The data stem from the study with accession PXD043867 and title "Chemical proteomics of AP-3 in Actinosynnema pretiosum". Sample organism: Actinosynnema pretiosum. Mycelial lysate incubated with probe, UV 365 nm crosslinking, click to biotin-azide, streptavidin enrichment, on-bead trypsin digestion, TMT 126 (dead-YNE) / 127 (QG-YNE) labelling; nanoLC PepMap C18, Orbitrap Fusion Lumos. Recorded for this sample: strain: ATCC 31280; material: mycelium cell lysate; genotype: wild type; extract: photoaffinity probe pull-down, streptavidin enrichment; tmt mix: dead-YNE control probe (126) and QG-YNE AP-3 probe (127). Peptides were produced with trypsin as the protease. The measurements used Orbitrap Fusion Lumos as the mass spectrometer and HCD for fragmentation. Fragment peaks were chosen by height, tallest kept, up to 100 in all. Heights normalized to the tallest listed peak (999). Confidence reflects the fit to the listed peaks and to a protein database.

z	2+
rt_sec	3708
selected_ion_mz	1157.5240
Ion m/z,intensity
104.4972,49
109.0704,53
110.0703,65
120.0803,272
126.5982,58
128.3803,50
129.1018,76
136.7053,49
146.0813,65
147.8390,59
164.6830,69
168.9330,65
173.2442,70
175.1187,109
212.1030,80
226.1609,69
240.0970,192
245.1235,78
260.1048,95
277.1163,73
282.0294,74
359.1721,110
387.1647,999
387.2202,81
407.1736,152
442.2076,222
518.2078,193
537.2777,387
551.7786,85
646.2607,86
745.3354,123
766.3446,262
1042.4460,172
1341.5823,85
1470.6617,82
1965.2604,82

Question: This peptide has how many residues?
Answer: The peptide has 21 residues.

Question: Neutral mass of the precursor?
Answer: 2313.033 Da, from (m/z − 1.00728) × 2.

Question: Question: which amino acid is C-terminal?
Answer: R = arginine.

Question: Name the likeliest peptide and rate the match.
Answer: [-17.0265]-QQFMQVVEAEVFEGGDAGFSR
Certainty: 99%
Next best: none close

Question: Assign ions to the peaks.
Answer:
* 120.0803 = imm. F
* 175.1187 = y1
* 212.1030 = a2
* 240.0970 = b2
* 245.1235 = y2-NH3
* 260.1048 = internal MQ
* 277.1163 = internal FE
* 359.1721 = a3
* 387.1647 = b3
* 407.1736 = internal QFM
* 518.2078 = b4
* 537.2777 = y5
* 646.2607 = b5
* 745.3354 = b6
* 766.3446 = y8
* 1042.4460 = y10
* 1341.5823 = y13
* 1470.6617 = y14

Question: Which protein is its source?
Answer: EF-hand domain-containing protein (KCV87_01120, A0AA45L7K1), residues 79 to 99.

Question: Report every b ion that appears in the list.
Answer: b2, b3, b4, b5 and b6.